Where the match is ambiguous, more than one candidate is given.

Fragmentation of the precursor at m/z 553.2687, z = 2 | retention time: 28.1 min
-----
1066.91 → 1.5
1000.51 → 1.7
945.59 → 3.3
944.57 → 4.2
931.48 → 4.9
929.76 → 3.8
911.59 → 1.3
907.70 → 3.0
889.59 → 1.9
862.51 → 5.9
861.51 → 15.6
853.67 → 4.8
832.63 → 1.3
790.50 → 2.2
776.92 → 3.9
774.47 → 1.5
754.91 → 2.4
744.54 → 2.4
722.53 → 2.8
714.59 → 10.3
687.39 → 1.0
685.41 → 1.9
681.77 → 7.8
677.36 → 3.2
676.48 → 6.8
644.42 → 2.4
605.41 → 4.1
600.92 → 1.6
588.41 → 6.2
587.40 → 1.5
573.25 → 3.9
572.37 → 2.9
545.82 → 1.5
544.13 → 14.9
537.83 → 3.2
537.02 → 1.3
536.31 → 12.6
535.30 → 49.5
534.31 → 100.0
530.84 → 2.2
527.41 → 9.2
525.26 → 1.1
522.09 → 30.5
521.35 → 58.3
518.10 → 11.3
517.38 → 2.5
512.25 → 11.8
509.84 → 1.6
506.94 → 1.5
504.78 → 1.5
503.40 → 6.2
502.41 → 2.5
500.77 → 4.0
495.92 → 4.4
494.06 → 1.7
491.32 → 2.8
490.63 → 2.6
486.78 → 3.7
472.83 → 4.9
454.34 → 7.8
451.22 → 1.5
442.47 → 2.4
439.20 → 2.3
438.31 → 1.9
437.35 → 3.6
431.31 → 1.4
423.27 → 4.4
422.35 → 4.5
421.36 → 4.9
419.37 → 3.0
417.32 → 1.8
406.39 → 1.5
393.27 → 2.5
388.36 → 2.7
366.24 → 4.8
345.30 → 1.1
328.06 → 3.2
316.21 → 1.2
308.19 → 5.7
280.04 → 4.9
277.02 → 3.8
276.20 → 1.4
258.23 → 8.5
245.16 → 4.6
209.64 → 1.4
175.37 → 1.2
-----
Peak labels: 518.10 y4; 605.41 y5; 676.48 y6; 790.50 y7; 861.51 y8; 245.16 b2; 931.48 b9; 544.13 precursor-18(2+); 677.36 y6 isotope; 862.51 y8 isotope
Rank 1: PM[+15.9949]ANASTIER
Posterior probability: 90%
Mods: oxidation on M2
Molecular formula: C44H76N14O17S
Backbone bonds with an ion: 6 of 9
Observed mass: 1104.523 Da
Cleavage: one end was not made by the enzyme
Residues whose order the peaks leave open: P1-M2, T7-E9

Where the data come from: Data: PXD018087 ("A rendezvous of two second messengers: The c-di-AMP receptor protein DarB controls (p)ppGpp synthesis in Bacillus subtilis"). Organism: Bacillus subtilis subsp. subtilis str. 168. Sample details: strain: 168; material: affinity pull-down eluate; extract: SDS-PAGE gel band, in-gel trypsin digest. Enzyme used for proteolysis: trypsin. Fragmentation technique: CID. Fragment m/z values are accurate only to about 0.5.